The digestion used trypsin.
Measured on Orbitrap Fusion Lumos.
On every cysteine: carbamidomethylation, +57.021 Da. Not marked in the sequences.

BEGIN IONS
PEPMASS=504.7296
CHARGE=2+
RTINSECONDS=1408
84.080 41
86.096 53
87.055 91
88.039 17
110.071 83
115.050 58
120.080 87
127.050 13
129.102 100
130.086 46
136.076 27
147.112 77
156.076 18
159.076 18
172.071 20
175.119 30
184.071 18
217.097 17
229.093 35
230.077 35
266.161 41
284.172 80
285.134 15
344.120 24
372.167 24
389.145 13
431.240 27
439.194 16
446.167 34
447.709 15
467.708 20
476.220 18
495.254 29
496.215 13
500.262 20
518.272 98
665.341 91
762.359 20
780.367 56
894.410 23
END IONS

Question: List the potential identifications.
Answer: GGNDFSFHK
Probability correct: 0.99

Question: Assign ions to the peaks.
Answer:
ion	m/z
Imm-K-NH3	84.080
a2	87.055
Imm-D	88.039
Imm-H	110.071
b2	115.050
Imm-F	120.080
y1-H2O	129.102
y1-NH3	130.086
y1	147.112
int. GN	172.071
b3	229.093
int. ND	230.077
y2-H2O	266.161
y2	284.172
int. FH	285.134
b4	344.120
int. SFH	372.167
y3	431.240
y7-NH3²⁺	439.194
y7²⁺	447.709
y8-NH3²⁺	467.708
y8²⁺	476.220
prec-NH3²⁺	496.215
y4-H2O	500.262
y4	518.272
y5	665.341
y6-H2O	762.359
y6	780.367
y7	894.410

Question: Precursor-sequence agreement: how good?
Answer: Error in ppm: -1.4 (calculated m/z 504.7303).

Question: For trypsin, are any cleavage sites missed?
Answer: No missed cleavages.

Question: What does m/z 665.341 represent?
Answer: What appears at m/z 665.341 is y5, namely the last 5 residues (FSFHK), charge 1+.

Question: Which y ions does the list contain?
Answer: y1, y2, y3, y4, y5, y6, y7 and y8.